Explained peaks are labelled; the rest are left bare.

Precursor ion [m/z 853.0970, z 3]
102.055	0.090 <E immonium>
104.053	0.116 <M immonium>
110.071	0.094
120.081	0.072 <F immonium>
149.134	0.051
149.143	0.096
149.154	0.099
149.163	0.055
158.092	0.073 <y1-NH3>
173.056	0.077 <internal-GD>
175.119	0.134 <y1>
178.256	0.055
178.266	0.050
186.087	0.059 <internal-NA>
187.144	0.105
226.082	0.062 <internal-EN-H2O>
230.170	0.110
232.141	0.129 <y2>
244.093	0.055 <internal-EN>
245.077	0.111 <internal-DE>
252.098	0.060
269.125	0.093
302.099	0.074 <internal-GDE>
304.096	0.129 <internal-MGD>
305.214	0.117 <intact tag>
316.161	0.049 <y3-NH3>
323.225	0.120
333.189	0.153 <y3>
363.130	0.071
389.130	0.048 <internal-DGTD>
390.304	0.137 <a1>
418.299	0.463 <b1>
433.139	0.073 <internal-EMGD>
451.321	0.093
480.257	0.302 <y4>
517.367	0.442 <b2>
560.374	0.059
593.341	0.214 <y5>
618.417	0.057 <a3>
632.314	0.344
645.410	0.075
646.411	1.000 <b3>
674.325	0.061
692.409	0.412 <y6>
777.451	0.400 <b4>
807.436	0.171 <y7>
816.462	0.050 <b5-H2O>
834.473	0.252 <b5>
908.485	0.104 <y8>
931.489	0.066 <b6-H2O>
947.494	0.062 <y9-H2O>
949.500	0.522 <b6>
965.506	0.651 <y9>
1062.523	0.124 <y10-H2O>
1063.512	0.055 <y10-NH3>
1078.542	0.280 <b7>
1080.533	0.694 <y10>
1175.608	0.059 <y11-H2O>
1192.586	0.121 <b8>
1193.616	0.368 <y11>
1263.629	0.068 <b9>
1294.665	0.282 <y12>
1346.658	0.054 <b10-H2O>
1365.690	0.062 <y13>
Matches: {"(+304.21)-IVEMGDENATLDGTDVLFTGR": "99%"}
Modifications: a TMTpro tag on the N-terminus; Chemical formula: C103[13C]7H178N26[15N]2O39S; Mass error: -0.4 ppm; Matched intensity: 84%; Bonds covered: 20 of 20; Taxon: Mus musculus; Observed mass: 2556.269 Da; Residues whose order the peaks leave open: none

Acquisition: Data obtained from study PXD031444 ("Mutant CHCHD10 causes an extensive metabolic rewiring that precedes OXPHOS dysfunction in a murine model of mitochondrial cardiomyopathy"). In terms of species, the sample is from Mus musculus. Protein cleavage by trypsin. Which instrument and fragmentation? Orbitrap Fusion Lumos and HCD.